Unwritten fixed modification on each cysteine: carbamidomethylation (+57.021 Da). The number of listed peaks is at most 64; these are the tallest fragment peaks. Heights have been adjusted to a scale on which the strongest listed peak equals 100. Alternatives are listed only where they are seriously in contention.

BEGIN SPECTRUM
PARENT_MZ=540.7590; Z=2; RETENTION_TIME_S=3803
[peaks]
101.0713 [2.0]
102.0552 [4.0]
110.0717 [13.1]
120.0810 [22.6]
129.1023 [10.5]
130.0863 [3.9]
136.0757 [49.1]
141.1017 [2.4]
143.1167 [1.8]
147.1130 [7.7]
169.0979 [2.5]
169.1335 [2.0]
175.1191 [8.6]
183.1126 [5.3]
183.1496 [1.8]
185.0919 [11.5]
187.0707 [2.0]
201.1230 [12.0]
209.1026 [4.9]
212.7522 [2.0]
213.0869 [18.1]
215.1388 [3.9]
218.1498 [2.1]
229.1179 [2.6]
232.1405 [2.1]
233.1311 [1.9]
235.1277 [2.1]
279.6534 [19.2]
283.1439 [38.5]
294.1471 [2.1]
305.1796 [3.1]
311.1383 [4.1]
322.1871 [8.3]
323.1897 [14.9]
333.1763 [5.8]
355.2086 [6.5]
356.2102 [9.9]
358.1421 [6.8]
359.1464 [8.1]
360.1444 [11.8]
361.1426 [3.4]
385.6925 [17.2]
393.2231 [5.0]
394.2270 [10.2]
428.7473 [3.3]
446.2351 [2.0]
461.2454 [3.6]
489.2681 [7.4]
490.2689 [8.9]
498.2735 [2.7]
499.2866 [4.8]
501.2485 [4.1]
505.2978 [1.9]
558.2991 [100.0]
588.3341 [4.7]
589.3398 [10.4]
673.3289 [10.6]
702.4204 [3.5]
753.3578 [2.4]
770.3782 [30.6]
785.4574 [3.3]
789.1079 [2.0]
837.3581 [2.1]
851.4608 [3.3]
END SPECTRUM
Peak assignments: y_1 (175.1191), y_2 (232.1405), y_4 (461.2454), y_5 (558.2991), y_5^2 (279.6534), y_6 (673.3289), y_7 (770.3782), y_7^2 (385.6925), b_2 (311.1383), y_7-NH3 (753.3578), a_2 (283.1439), internal-PD-CO (185.0919), internal-PD (213.0869), imm Q (101.0713), imm F (120.0810), imm Y (136.0757)
Proposed peptides:
  YFPDPTQGR: almost certain
PTMs: none | Calculated monoisotopic mass: 1079.5036 Da | Bonds covered: 6 of 8 | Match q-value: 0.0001 | Protein's organism: Mus musculus | Neutral mass: 1079.503 Da | Order not shown by the fragments: Y1-F2, T6-Q7

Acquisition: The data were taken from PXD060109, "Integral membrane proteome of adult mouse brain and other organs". The material is from Mus musculus. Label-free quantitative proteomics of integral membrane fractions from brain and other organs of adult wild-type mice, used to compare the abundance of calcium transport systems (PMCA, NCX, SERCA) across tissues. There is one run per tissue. Conditions of this sample: genotype: wild type; material: spleen; extract: integral membrane fraction (carbonate-extracted); time: adult. Digestion enzyme: trypsin.